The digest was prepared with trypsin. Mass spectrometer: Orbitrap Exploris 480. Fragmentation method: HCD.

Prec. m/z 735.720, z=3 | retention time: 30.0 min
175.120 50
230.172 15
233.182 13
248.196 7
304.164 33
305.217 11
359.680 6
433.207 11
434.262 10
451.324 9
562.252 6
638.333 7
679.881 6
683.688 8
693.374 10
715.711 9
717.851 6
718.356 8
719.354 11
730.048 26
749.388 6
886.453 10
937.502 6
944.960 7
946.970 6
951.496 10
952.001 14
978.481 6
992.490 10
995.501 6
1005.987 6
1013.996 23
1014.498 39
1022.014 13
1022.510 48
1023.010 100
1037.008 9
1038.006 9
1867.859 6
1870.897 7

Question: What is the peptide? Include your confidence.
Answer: (tmtpro)-EYEK(tmtpro)EAEREEER
Confidence: very strong

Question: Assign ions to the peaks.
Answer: 175.120 is y1 | 304.164 is y2 | 305.217 is tag ion | 359.680 is y5^2 | 433.207 is y3 | 434.262 is b1 | 562.252 is y4 | 679.881 is b6^2 | 718.356 is y5 | 730.048 is p-NH3^3 | 886.453 is y11^2 | 951.496 is b10^2 | 952.001 is b10^2 M+1

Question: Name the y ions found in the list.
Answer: y1, y2, y3, y4, y5 and y11.